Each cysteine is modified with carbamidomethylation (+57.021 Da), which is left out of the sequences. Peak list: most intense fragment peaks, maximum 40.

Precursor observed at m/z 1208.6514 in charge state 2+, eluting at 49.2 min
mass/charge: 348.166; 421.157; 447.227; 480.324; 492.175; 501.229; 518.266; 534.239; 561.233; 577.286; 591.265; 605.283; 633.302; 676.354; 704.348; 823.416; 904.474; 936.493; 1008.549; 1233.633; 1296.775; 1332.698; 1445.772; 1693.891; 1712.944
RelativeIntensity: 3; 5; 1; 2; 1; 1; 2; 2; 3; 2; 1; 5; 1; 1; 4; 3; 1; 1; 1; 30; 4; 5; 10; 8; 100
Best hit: W(ox)AM(ox)LAVPGILVPEALGYGNWVK
Chance of being right: 40%
Neutral mass: 2415.288 Da
Matched peaks:
1712.944  y16
1233.633  y11
1445.772  y13
605.283  b5
421.157  b3
1332.698  y12
704.348  b6
823.416  y7
577.286  a5
480.324  internal-PGILV
534.239  b4
936.493  y8
676.354  a6

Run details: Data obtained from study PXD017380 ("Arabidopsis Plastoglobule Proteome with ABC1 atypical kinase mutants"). The specimen is from Arabidopsis thaliana. Conditions of this sample: strain: Col-0; time: 2.5 weeks growth; medium: soil, 16 hour photoperiod. Digestion: trypsin. Instrument = Q Exactive.